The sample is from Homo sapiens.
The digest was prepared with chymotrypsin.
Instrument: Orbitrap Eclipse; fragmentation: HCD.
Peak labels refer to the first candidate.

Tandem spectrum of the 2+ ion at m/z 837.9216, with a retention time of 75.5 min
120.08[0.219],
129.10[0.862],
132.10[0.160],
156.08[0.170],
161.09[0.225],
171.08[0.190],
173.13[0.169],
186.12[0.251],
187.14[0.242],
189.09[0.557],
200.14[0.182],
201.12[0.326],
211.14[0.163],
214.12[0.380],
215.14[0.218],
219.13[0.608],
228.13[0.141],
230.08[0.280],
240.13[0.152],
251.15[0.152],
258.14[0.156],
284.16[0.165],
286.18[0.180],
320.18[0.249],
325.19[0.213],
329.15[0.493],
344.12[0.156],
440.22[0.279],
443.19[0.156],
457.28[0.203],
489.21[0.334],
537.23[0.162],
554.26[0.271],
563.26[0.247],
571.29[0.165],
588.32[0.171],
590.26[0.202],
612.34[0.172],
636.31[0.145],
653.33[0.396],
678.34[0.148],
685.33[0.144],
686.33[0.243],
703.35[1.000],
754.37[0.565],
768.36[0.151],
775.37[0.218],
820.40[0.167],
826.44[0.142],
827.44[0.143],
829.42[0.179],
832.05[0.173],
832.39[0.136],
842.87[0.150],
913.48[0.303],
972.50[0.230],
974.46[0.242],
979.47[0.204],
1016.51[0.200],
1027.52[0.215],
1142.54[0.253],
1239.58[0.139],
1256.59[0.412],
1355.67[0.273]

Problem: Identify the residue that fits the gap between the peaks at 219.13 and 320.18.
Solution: Subtraction gives 101.05, which matches the residue mass of threonine (T) (101.05).

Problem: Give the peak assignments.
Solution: 132.10 -> y1; 187.14 -> a2; 201.12 -> y2-18; 215.14 -> b2; 219.13 -> y2; 320.18 -> y3; 325.19 -> int(PLN); 329.15 -> int(DNV); 344.12 -> int(NDN); 440.22 -> int(DPLN); 443.19 -> int(NDNV); 457.28 -> b4; 489.21 -> int(KNMD); 554.26 -> int(PLNDN); 563.26 -> b10-17^2; 571.29 -> b5-17; 588.32 -> b5; 653.33 -> int(PLNDNV); 678.34 -> b12^2; 685.33 -> b6-18; 703.35 -> b6; 913.48 -> b8; 972.50 -> y9; 1027.52 -> b9; 1142.54 -> b10; 1239.58 -> b11-17; 1256.59 -> b11; 1355.67 -> b12

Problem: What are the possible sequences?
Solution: LTKNMDPLNDNVTSL, probability 99%

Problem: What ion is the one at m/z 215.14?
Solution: The ion b2 accounts for m/z 215.14: the first 2 residues (LT), charge 1+.

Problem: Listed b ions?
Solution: b2, b4, b5, b6, b8, b9, b10, b11 and b12.

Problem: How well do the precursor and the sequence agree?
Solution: theoretical_mz=837.9220; error=-0.5 ppm.

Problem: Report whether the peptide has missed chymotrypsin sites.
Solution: Count: 2. Location: after L1 and L8.